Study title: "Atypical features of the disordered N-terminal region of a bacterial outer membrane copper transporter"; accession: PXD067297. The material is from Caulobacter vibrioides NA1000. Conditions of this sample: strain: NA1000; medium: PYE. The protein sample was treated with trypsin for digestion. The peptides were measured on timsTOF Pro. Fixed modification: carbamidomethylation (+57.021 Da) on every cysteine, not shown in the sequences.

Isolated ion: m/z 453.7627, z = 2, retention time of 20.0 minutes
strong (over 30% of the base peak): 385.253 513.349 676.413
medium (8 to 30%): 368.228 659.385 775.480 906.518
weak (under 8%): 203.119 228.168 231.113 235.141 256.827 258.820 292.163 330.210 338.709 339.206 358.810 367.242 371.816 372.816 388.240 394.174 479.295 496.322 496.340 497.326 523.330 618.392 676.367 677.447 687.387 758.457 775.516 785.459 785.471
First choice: MVYKPLR 98%
Monoisotopic mass: 905.5157 Da
Precursor mass error: -5.3 ppm
Bond coverage: 4 of 6
From protein: Shikimate dehydrogenase (NADP(+)) (aroE, B8GWW0)
Protein positions: 225-231
Marked peaks:
385.253,y3
513.349,y4
676.413,y5
338.709,y5++
775.480,y6
388.240,y6++
231.113,b2
394.174,b3
367.242,y3-H2O
368.228,y3-NH3
496.322,y4-NH3
659.385,y5-NH3
758.457,y6-NH3
203.119,a2
906.518,precursor
292.163,int YK